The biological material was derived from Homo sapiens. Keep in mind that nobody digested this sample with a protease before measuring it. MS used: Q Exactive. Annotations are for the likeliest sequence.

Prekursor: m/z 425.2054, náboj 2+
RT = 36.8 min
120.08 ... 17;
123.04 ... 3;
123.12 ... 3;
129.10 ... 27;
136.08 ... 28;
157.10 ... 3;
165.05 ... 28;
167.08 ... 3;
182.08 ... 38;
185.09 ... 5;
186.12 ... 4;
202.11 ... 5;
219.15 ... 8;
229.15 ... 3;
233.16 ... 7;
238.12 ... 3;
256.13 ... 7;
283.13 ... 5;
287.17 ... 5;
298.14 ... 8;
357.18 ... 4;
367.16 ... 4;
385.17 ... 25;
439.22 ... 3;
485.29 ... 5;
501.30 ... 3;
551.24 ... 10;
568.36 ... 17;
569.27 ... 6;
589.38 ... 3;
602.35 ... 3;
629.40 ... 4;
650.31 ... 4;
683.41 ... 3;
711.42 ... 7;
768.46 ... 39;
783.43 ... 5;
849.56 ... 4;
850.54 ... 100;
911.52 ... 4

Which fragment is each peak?
182.08 y1, 185.09 b2, 256.13 b3, 385.17 b4, 167.08 b2-H2O, 238.12 b3-H2O, 367.16 b4-H2O, 551.24 b6-H2O, 650.31 b7-H2O, 157.10 a2, 357.18 a4, 298.14 internal-PAE, 136.08 Imm-Y

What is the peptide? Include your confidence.
SPAEPSVY 0.99

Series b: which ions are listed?
b2, b3 and b4.

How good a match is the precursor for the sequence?
The calculated value is m/z 425.2031, and the resulting error is +5.5 ppm.

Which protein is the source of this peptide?
Leukocyte immunoglobulin-like receptor subfamily B member 4 (LILRB4, Q8NHJ6), residues 435 to 442.